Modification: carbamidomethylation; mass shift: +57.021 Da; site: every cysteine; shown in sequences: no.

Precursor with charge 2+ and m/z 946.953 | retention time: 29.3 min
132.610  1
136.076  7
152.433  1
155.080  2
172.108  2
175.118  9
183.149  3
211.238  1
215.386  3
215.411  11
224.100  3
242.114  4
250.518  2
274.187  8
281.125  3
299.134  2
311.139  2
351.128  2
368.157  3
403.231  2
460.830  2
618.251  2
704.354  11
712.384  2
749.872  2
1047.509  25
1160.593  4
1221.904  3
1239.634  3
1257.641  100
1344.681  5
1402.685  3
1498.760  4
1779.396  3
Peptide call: YSSGPGSPLTGNAATEEVR, secure
Modifications: none
Calculated mass: 1891.8912 Da
Bonds covered: 9 of 18
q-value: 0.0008
Protein: Collagen alpha-1(XII) chain (Col12a1, Q60847)
Measured neutral mass: 1891.891 Da
Termini: one end was not made by the enzyme
Stretches of unproven order: Y1-G4, P5-G6, T10-A13, A14-E16
Annotation: 136.076 [Imm-Y]; 155.080 [internal GP]; 175.118 [y1+]; 242.114 [internal SGP]; 274.187 [y2+]; 299.134 [internal SGPG]; 403.231 [y3+]; 618.251 [b7-H2O+]; 704.354 [y6+]; 749.872 [y15++]; 1047.509 [y10+]; 1160.593 [y11+]; 1239.634 [y12-H2O+]; 1257.641 [y12+]; 1344.681 [y13+]; 1498.760 [y15+]

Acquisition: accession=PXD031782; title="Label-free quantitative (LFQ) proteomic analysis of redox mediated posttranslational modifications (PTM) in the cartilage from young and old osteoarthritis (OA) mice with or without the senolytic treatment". Biological source: Mus musculus. Digestion: trypsin. Mass spectrometer used: Q Exactive HF.